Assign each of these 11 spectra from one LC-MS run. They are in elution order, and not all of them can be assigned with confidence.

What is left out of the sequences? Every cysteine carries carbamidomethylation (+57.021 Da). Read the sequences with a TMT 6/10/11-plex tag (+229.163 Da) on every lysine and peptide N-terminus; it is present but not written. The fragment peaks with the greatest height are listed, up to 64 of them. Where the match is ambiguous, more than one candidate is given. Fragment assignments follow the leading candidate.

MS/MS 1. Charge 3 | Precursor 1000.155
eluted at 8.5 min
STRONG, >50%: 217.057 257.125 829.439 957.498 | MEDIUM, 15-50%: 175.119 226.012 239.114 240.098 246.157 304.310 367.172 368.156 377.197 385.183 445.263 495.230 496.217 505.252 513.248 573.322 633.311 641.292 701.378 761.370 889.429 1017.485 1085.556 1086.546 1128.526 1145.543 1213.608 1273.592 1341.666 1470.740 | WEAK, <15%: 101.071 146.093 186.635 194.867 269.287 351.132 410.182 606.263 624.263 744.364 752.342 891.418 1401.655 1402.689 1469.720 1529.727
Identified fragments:
- 175.119: y1
- 246.157: y2
- 377.197: y3
- 505.252: y4
- 633.311: y5
- 761.370: y6
- 889.429: y7
- 1017.485: y8
- 1145.543: y9
- 1273.592: y10
- 1401.655: y11
- 1529.727: y12
- 445.263: b2
- 573.322: b3
- 701.378: b4
- 829.439: b5
- 957.498: b6
- 1085.556: b7
- 1213.608: b8
- 1341.666: b9
- 1469.720: b10
- 1128.526: y9-NH3
- 257.125: int QQ
- 385.183: int QQQ
- 101.071: imm. Q
Top hit: SQQQQQQQQQQQQQQQQQQMAR, probability 0.99

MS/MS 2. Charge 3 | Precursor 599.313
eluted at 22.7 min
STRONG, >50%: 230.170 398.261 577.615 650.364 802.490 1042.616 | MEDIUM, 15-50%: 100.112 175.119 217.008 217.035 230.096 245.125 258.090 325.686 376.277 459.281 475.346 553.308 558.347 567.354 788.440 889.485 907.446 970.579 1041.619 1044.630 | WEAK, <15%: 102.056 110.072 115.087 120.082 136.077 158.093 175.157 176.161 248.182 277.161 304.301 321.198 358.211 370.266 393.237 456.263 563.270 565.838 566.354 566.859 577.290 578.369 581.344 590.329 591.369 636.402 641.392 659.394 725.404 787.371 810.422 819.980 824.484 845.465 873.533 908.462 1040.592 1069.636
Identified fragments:
- 175.119: y1
- 456.263: y4
- 553.308: y5
- 277.161: y5++
- 650.364: y6
- 325.686: y6++
- 907.446: y8
- 459.281: b2
- 558.347: b3
- 659.394: b4
- 788.440: b5
- 889.485: b6
- 158.093: y1-NH3
- 641.392: b4-H2O
- 102.056: imm. E
- 230.170: whole tag
Top hit: TQVTETPCPPPSPR, probability 0.99

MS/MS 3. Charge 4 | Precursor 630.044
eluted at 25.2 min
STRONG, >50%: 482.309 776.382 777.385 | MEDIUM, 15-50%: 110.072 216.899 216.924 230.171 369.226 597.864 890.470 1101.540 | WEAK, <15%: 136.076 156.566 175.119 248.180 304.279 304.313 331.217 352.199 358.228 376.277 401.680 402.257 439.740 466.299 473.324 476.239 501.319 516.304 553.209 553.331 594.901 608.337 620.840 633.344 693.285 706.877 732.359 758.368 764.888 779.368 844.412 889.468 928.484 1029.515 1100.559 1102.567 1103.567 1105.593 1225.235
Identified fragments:
- 376.277: y1
- 473.324: y2
- 553.331: y5++
- 369.226: y5+++
- 633.344: y6++
- 706.877: y7++
- 844.412: y9++
- 476.239: b2
- 693.285: b4
- 553.209: b7++
- 110.072: imm. H
- 230.171: whole tag
Top hit: MDCGHCDFCCDKPK, probability 0.90

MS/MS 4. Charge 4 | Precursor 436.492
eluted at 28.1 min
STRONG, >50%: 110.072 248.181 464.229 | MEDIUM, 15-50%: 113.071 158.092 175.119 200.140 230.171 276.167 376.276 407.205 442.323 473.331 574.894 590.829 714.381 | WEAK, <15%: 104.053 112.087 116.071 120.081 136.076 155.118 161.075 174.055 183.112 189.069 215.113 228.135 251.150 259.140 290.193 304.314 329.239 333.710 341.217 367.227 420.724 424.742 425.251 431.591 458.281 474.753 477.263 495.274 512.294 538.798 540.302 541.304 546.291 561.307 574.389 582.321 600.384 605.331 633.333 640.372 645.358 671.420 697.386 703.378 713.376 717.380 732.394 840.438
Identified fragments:
- 175.119: y1
- 276.167: y2
- 407.205: y3
- 464.229: y4
- 590.829: b9++
- 640.372: b10++
- 158.092: y1-NH3
- 259.140: y2-NH3
- 582.321: b9-NH3++
- 104.053: imm. M
- 110.072: imm. H
- 112.087: imm. R-NH3
- 230.171: whole tag
Top hit: NLLHVTDTGVGMTR, probability 0.90

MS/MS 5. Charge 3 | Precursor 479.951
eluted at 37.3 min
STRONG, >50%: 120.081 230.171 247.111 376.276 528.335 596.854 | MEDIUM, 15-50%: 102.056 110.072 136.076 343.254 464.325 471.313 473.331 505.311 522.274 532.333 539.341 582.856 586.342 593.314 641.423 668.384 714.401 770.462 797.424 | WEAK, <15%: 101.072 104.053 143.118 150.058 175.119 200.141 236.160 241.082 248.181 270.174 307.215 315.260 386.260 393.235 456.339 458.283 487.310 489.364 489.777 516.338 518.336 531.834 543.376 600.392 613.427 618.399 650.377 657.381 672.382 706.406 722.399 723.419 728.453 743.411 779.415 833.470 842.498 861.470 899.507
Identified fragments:
- 376.276: y1
- 539.341: y2
- 270.174: y2++
- 668.384: y3
- 797.424: y4
- 343.254: b1
- 471.313: b2
- 528.335: b3
- 641.423: b4
- 770.462: b5
- 899.507: b6
- 650.377: y3-H2O
- 779.415: y4-H2O
- 315.260: a1
- 613.427: a4
- 101.072: imm. Q
- 102.056: imm. E
- 136.076: imm. Y
- 230.171: whole tag
Top hit: IQGIEEYK, probability 0.99

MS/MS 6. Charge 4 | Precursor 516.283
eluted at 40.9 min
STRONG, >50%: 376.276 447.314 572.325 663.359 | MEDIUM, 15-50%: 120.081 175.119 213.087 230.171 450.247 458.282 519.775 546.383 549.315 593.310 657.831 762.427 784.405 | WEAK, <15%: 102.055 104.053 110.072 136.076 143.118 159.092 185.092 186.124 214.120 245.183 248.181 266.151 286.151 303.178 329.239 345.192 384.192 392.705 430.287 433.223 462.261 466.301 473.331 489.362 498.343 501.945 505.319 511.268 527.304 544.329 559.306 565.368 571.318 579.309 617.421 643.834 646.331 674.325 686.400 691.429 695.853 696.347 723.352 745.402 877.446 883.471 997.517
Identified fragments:
- 376.276: y1
- 447.314: y2
- 546.383: y3
- 617.421: y4
- 329.239: b1
- 466.301: b2
- 565.368: b3
- 462.261: b6++
- 519.775: b7++
- 593.310: b8++
- 657.831: b9++
- 723.352: b10++
- 430.287: y2-NH3
- 102.055: imm. E
- 104.053: imm. M
- 110.072: imm. H
- 120.081: imm. F
- 230.171: whole tag
Top hit: VHVTQEDFEMAVAK, probability 0.99
Looks chimeric with: DLNPDVNVFQR, 3+, precursor 515.95. Ions: y1 175.119, y2 303.178, y3 450.247, b2 458.282, y4 549.315, b3 572.325, y5 663.359, y6 762.427, b5 784.405, b6 883.471, b7 997.517

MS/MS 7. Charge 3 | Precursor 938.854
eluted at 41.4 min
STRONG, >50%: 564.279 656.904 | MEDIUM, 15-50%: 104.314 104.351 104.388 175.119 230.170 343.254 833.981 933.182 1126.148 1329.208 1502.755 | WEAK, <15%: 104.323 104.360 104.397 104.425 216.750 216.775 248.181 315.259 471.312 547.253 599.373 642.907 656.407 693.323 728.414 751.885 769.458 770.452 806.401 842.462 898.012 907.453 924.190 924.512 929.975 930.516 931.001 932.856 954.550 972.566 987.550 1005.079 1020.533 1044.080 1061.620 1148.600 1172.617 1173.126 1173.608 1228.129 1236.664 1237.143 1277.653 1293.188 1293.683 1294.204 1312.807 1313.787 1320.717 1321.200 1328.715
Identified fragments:
- 175.119: y1
- 564.279: y4
- 693.323: y5
- 806.401: y6
- 907.453: y7
- 1020.533: y8
- 1148.600: y9
- 1277.653: y10
- 1502.755: y12
- 751.885: y12++
- 930.516: y13++
- 1044.080: y15++
- 1172.617: y17++
- 1236.664: y18++
- 343.254: b1
- 471.312: b2
- 599.373: b3
- 728.414: b4
- 842.462: b5
- 1312.807: b7
- 656.904: b7++
- 769.458: b9++
- 833.981: b10++
- 898.012: b11++
- 954.550: b12++
- 1005.079: b13++
- 1061.620: b14++
- 1126.148: b15++
- 1320.717: b18++
- 547.253: y4-NH3
- 1228.129: y18-NH3++
- 315.259: a1
- 932.856: precursor-H2O+++
- 933.182: precursor-NH3+++
- 230.170: whole tag
- 1173.126: y17++ isotope
Top hit: LQQENLKPQEQLTLEPYER, probability 0.99

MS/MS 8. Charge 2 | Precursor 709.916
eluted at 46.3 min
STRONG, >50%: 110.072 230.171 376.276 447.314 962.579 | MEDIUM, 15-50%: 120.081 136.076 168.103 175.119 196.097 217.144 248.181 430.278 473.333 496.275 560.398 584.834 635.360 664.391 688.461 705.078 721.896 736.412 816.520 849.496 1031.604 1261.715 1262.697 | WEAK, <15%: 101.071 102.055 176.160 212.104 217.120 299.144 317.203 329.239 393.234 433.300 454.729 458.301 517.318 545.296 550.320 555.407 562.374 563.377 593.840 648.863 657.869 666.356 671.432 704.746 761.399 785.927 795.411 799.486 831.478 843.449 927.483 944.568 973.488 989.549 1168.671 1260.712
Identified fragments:
- 175.119: y1
- 430.278: y4
- 317.203: b1
- 517.318: b3
- 664.391: b4
- 989.549: b7
- 120.081: imm. F
- 230.171: whole tag
Top hit: STVFPLDGVVR, probability 0.90
Looks chimeric with: YLETLLHSQQQLAK, 3+, precursor 710.75. Ions: y1 376.276, y2 447.314, y3 560.398, b3 635.360, b4 736.412, y5 816.520, b5 849.496, y6 944.568, b6 962.579, y7 1031.604, y8 1168.671

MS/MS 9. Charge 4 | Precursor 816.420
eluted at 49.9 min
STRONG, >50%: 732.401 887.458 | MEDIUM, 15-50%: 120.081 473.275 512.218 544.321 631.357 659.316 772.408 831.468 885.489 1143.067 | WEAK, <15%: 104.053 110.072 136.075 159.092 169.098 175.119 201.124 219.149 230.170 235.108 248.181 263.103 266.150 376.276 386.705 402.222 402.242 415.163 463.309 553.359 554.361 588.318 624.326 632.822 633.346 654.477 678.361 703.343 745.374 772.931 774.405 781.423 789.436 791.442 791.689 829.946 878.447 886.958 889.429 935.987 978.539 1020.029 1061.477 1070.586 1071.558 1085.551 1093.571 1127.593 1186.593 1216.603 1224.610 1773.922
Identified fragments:
- 175.119: y1
- 402.242: y3
- 473.275: y4
- 544.321: y5
- 631.357: y6
- 732.401: y7
- 831.468: y8
- 978.539: y9
- 1093.571: y10
- 1224.610: y11
- 745.374: y14++
- 402.222: b2
- 659.316: b5
- 772.408: b6
- 885.489: b7
- 1071.558: b8
- 1186.593: b9
- 829.946: b11++
- 1773.922: b12
- 887.458: b12++
- 935.987: b13++
- 1020.029: b15++
- 1085.551: b16++
- 1143.067: b17++
- 1216.603: b18++
- 878.447: b12-H2O++
- 169.098: int PA
- 201.124: int VT
- 235.108: int DF-CO
- 263.103: int DF
- 266.150: int PPA
- 415.163: int PAMD
- 512.218: int PPAMD
- 588.318: int DKD
- 703.343: int DKDD
- 774.405: int WDKD
- 104.053: imm. M
- 120.081: imm. F
- 159.092: imm. W
- 230.170: whole tag
Top hit: GDGAELIWDKDDPPAMDFVTSAANLR, probability 0.99

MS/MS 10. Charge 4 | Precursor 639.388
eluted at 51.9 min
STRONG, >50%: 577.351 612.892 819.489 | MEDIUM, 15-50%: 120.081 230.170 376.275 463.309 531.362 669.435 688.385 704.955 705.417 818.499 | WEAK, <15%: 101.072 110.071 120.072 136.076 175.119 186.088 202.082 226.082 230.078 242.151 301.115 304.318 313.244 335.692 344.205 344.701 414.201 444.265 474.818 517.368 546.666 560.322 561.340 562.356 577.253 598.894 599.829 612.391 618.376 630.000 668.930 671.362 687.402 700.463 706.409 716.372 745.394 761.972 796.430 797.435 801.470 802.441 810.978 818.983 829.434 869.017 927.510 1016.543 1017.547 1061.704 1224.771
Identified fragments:
- 376.275: y1
- 463.309: y2
- 577.351: y3
- 705.417: y4
- 818.499: y5
- 474.818: b4++
- 1061.704: b5
- 531.362: b5++
- 1224.771: b6
- 612.892: b6++
- 669.435: b7++
- 704.955: b8++
- 761.972: b9++
- 819.489: b10++
- 869.017: b11++
- 560.322: y3-NH3
- 687.402: y4-H2O
- 688.385: y4-NH3
- 344.205: y4-H2O++
- 344.701: y4-NH3++
- 801.470: y5-NH3
- 810.978: b10-NH3++
- 186.088: int AN
- 202.082: int NS
- 230.078: int ND
- 242.151: int IQ
- 301.115: int AND
- 414.201: int LAND
- 101.072: imm. Q
- 120.081: imm. F
- 136.076: imm. Y
- 230.170: whole tag
Top hit: KLTFLYLANDVIQNSK, probability 0.99

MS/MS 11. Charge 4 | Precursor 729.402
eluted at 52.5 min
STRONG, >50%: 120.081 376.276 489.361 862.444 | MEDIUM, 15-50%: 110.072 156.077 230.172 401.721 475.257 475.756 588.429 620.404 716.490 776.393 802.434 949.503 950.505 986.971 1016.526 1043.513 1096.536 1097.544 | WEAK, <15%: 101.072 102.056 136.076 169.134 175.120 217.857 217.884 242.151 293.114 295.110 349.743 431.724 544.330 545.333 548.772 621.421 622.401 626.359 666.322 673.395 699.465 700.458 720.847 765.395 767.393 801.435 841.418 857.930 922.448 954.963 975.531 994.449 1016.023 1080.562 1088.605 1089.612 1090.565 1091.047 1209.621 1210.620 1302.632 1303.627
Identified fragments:
- 376.276: y1
- 489.361: y2
- 588.429: y3
- 716.490: y4
- 994.449: b6
- 776.393: b9++
- 857.930: b10++
- 922.448: b11++
- 986.971: b12++
- 1043.513: b13++
- 699.465: y4-NH3
- 673.395: y9-H2O++
- 767.393: b9-H2O++
- 1091.047: b14-H2O++
- 101.072: imm. Q
- 102.056: imm. E
- 136.076: imm. Y
- 230.172: whole tag
Top hit: M(+15.99)LMEEDAEKYEELLQVIK, probability 0.60 / MLM(+15.99)EEDAEKYEELLQVIK, probability 0.35
Looks chimeric with: LAMQEFM(+15.99)ILPVGAESFR, 3+, precursor 728.72. Ions: y1 175.120, b3 545.333, y6 666.322, y7 765.395, b5 802.434, y8 862.444, b6 949.503, y9 975.531, b7 1096.536, b8 1209.621

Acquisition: Sample origin: Rattus norvegicus. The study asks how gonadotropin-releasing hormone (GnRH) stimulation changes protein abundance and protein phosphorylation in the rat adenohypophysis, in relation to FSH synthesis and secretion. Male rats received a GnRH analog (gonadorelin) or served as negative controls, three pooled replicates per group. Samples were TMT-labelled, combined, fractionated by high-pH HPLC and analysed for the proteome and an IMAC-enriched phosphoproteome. Proteins were subjected to digestion with trypsin. How were the spectra acquired? On Q Exactive HF, using HCD.